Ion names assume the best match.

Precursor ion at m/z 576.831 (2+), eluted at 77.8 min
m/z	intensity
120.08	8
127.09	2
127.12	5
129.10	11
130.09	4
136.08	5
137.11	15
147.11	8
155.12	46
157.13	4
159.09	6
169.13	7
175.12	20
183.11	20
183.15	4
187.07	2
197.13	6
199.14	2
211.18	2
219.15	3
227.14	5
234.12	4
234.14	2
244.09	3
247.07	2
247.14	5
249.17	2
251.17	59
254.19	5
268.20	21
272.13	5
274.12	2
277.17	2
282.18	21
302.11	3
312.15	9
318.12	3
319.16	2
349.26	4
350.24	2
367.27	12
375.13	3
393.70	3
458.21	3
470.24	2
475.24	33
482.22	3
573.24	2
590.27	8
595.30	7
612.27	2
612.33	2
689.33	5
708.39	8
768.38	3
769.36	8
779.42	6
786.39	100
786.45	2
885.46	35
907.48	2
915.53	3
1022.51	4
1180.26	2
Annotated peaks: imm(W) 159.09, int VP-CO 169.13, y1 175.12, int VP 197.13, b2-NH3 251.17, b2 268.20, y2-NH3 272.13, int DW-CO 274.12, int DW 302.11, int PVD 312.15, b3-H2O 349.26, b3-NH3 350.24, b3 367.27, y6^2 393.70, y3-NH3 458.21, y3 475.24, y4-NH3 573.24, y4 590.27, int PVDWN 612.27, y5 689.33, y6-H2O 768.38, y6-NH3 769.36, y6 786.39, y7 885.46
Suggested sequence: (+26)-IKVPVDWNR
Estimated confidence: 90%
Explained intensity: 60% | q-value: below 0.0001 | Protein match: Plastin-2 (LCP1, P13796) | Precursor neutral mass: 1151.647 Da | Order taken from the database: I1-K2, W7-N8

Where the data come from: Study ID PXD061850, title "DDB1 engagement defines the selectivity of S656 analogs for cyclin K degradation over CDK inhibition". Material from Homo sapiens was analysed. Experimental condition: strain: OCI-AML5; material: cells. The peptides result from digestion with trypsin. MS instrument: Q Exactive HF | fragmentation: HCD.